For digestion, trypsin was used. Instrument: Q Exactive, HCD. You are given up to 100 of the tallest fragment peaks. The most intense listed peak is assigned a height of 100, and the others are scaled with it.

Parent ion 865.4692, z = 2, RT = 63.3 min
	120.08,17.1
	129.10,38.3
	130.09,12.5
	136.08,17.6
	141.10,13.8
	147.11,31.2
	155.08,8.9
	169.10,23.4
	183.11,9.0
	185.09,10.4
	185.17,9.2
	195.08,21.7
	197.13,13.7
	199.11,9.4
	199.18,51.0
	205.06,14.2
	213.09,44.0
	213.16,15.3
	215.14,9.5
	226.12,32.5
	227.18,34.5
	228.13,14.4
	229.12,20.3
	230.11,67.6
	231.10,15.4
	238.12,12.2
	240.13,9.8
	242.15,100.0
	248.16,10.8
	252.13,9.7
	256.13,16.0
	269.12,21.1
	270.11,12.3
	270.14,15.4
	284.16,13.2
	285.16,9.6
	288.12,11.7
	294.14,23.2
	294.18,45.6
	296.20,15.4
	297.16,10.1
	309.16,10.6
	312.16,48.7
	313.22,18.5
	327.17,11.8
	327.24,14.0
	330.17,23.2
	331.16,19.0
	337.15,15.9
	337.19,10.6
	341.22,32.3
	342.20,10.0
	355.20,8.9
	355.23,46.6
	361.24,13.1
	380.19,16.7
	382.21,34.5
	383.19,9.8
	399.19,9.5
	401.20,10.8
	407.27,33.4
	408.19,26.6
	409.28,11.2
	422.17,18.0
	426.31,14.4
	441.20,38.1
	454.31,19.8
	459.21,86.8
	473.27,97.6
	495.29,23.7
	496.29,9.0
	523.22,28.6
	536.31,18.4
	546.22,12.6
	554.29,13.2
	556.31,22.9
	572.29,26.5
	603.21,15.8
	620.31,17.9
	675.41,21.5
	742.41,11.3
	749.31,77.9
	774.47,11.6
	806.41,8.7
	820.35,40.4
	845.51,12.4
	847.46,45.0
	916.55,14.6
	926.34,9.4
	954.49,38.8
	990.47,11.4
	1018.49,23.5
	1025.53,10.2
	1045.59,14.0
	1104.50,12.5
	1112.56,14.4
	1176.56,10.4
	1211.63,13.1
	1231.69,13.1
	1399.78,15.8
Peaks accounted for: {"y1": 147.11, "y3": 361.24, "y7": 675.41, "y8": 774.47, "y9": 845.51, "y10": 916.55, "y11": 1045.59, "y13": 1231.69, "y15": 1399.78, "b2": 230.11, "b3": 331.16, "b12": 1112.56, "y1-H2O": 129.10, "y1-NH3": 130.09, "y16-NH3²⁺": 742.41, "b2-NH3": 213.09}
Assignment: TQTPASVEAAVGGTVTIK
Confidence: 0.90
Alternatives: none
Modified residues: none; Calculated mass: 1728.9258 Da; Precursor error: -1.1 ppm; Bond coverage: 11 of 17; Observed mass: 1728.924 Da; Peptide ends: one end was not made by the enzyme; Residues the ladder does not order: T1-Q2, P4-A5, S6-V7, G13-V15, T16-I17